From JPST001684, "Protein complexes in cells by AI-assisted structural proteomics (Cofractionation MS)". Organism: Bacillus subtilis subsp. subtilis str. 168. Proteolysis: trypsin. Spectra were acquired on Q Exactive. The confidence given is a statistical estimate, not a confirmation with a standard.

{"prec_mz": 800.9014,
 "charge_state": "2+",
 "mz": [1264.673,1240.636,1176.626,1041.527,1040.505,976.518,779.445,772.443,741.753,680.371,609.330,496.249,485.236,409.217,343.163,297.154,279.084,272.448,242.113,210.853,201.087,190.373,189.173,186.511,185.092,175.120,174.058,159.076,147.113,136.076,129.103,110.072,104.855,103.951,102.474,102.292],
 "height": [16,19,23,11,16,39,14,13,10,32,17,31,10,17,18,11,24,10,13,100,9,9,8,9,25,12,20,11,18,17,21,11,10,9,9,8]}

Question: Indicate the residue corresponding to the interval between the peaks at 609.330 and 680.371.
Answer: The distance between the peaks is 71.041, which fits the residue mass of alanine (A), 71.037.

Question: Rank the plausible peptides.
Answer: GTTTSLNM[Oxidation]VALSYAR (prob. 99%)

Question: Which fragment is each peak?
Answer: 136.08 = imm. Y | 159.08 = b2 | 175.12 = y1 | 242.11 = b3-18 | 343.16 = b4-18 | 409.22 = y3 | 496.25 = y4 | 609.33 = y5 | 680.37 = y6 | 779.45 = y7 | 976.52 = y9-64 | 1040.51 = y9 | 1176.63 = y11-64 | 1240.64 = y11

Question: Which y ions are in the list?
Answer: y1, y3, y4, y5, y6, y7, y9 and y11.